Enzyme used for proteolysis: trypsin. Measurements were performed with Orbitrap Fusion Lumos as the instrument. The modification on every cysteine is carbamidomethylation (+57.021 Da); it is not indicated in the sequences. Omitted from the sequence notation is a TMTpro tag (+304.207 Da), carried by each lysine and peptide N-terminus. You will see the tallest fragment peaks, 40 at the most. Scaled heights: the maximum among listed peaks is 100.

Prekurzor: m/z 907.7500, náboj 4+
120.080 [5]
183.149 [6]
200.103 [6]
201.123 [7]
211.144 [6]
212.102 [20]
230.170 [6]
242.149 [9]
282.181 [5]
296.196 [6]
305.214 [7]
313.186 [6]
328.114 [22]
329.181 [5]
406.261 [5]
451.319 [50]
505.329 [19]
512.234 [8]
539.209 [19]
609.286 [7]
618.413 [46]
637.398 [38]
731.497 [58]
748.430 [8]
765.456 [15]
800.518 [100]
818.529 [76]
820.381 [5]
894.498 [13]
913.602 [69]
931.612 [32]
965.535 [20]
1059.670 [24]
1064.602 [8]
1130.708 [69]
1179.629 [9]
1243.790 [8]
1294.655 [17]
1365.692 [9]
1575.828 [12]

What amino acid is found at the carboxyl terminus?
K (lysine).

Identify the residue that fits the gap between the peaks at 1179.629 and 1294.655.
Measured gap 115.026 versus residue mass 115.027: a match to asparagine (N) with deamidation.

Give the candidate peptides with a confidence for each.
TVLLSIQALLSAPNPDDPLAN[Deamidated]DVAEQWK
Assignment confidence: firm

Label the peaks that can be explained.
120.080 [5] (?)
183.149 [6] (int(PL-CO))
200.103 [6] (int(QA))
201.123 [7] (int(LS))
211.144 [6] (int(PL))
212.102 [20] (int(PN))
230.170 [6] (?)
242.149 [9] (int(IQ))
282.181 [5] (int(PLA))
296.196 [6] (?)
305.214 [7] (tag ion)
313.186 [6] (int(IQA))
328.114 [22] (int(PDD))
329.181 [5] (int(SIQ))
406.261 [5] (b1)
451.319 [50] (y1)
505.329 [19] (b2)
512.234 [8] (int(PLAN[Deamidated]D))
539.209 [19] (int(PNPDD))
609.286 [7] (int(PDDPLA))
618.413 [46] (b3)
637.398 [38] (y2)
731.497 [58] (b4)
748.430 [8] (y3-NH3)
765.456 [15] (y3)
800.518 [100] (b5-H2O)
818.529 [76] (b5)
820.381 [5] (?)
894.498 [13] (y4)
913.602 [69] (b6-H2O)
931.612 [32] (b6)
965.535 [20] (y5)
1059.670 [24] (b7)
1064.602 [8] (y6)
1130.708 [69] (b8)
1179.629 [9] (y7)
1243.790 [8] (b9)
1294.655 [17] (y8)
1365.692 [9] (y9)
1575.828 [12] (y11)

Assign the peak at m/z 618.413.
You are looking at b3 at m/z 618.413, which corresponds to the first 3 residues (TVL), charge 1+.

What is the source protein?
Ubiquitin-conjugating enzyme E2 N (Ube2n, P61089), residues 103 to 130.

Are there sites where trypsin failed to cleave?
Zero.